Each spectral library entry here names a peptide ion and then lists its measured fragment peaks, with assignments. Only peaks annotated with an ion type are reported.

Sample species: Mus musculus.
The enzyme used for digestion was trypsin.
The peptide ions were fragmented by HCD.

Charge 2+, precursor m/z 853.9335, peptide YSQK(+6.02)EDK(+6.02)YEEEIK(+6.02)
101.07 80 imm Q
102.06 11 imm E
135.12 100 y_1-H2O
136.08 87 imm Y
136.11 37 y_1-NH3
153.13 87 y_1
188.10 19 SQ-CO internal
215.14 25 EI-CO internal
216.10 18 SQ internal
223.11 30 a_2
233.09 8 b_2-H2O
243.13 33 EI internal
248.21 14 y_2-H2O
251.10 19 b_2
259.09 12 EE internal
263.18 10 QK(+6.02) internal
266.22 94 y_2
293.11 9 YE internal
361.15 27 b_3-H2O
372.18 12 EEI internal
377.25 18 y_3-H2O
379.16 14 b_3
395.26 18 y_3
524.30 31 y_4
624.31 12 b_5-H2O
642.32 22 b_5
653.34 16 y_5
664.86 22 y_10(2+)
712.32 17 b_11-H2O(2+)
719.88 20 y_11-H2O(2+)
720.37 45 y_11-NH3(2+)
721.33 34 b_11(2+)
728.88 18 y_11(2+)
757.34 29 b_6
772.40 47 y_12(2+)
777.87 15 b_12(2+)
816.41 34 y_6
844.93 36 parent-H2O(2+)
891.46 20 b_7
950.52 34 y_7
1036.52 14 b_8-H2O
1054.52 9 b_8
1065.55 38 y_8
1176.58 20 y_9-H2O
1183.57 9 b_9
1194.59 61 y_9
1312.61 14 b_10
1328.71 33 y_10
1441.64 35 b_11
1554.73 10 b_12
Estimated confidence: 0.99

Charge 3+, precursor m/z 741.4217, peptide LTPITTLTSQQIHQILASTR
101.07 25 imm Q
110.07 21 imm H
175.12 22 y_1
187.14 64 a_2
197.13 10 b_2-H2O
215.14 53 b_2
276.17 8 y_2
294.18 30 b_3-H2O
312.19 46 b_3
363.20 25 y_3
413.24 17 TPIT internal
434.23 39 y_4
445.20 8 TSQQ internal
463.26 16 y_8(2+)
508.31 10 b_5-H2O
547.32 46 y_5
609.36 8 b_6-H2O
639.35 13 y_11-NH3(2+)
660.40 30 y_6
670.04 10 y_18(3+)
670.38 16 y_18(3+) 13C
691.38 36 y_12(2+)
788.46 49 y_7
798.45 33 y_14(2+)
840.46 8 y_15-NH3(2+)
848.97 44 y_15(2+)
890.49 14 y_16-H2O(2+)
890.98 20 y_16-NH3(2+)
899.49 100 y_16(2+)
925.52 78 y_8
956.03 11 y_17(2+)
956.54 18 y_17(2+) 13C
1004.56 27 y_18(2+)
1038.60 24 y_9
1166.66 22 y_10
1294.72 8 y_11
1381.75 12 y_12
1482.80 13 y_13
Estimated confidence: 0.99

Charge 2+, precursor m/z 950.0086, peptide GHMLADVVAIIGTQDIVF
101.07 15 imm Q
104.05 9 imm M
110.07 14 imm H
120.08 25 imm F
166.09 15 y_1
195.09 25 b_2
254.15 12 IGT-H2O internal
265.15 23 y_2
269.12 13 GTQ-H2O internal
272.16 5 IGT internal
284.20 6 VAI internal
287.13 5 GTQ internal
326.13 36 b_3
328.19 13 DIV internal
345.14 18 TQD internal
357.18 19 QDI internal
402.16 55 GTQD internal
439.21 17 b_4
447.73 29 b_9(2+)
456.24 12 QDIV internal
504.27 18 b_10(2+)
510.25 17 b_5
589.32 4 b_12(2+)
625.27 33 b_6
696.35 15 a_7
724.34 59 b_7
823.41 60 b_8
894.45 100 b_9
979.54 5 a_10
1007.53 96 b_10
1120.61 38 b_11
1278.68 5 b_13
Estimated confidence: 0.99

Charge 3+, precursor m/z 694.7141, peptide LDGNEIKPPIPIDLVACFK
102.06 13 imm E
120.08 34 imm F
129.10 81 y_1-H2O
130.09 7 y_1-NH3
147.11 18 y_1
201.12 71 a_2
229.12 84 b_2
286.14 13 b_3
287.10 12 DGN internal
294.18 18 y_2
301.11 43 GNE internal
308.20 22 PPI internal
323.21 6 KPP internal
326.17 37 PID internal
342.20 21 IDL internal
357.18 17 NEI internal
383.16 6 b_4-NH3
397.19 8 y_3
399.22 6 DLVA internal
414.20 8 GNEI internal
416.14 24 DGNE internal
436.29 27 IKPP internal
439.25 29 IPID internal
468.23 40 y_4
503.27 58 y_9(2+)
511.21 8 b_5-H2O
512.20 16 b_5-NH3
529.23 26 b_5
538.32 12 PIDLV internal
567.29 22 y_5
609.36 13 PIDLVA internal
625.28 7 b_6-NH3
642.31 6 b_6
656.87 47 y_12(2+)
680.38 24 y_6
720.91 5 y_13(2+)
795.41 74 y_7
867.45 13 b_8
908.49 27 y_8
1005.54 100 y_9
1077.59 28 b_10
1312.73 46 y_12
Estimated confidence: 0.99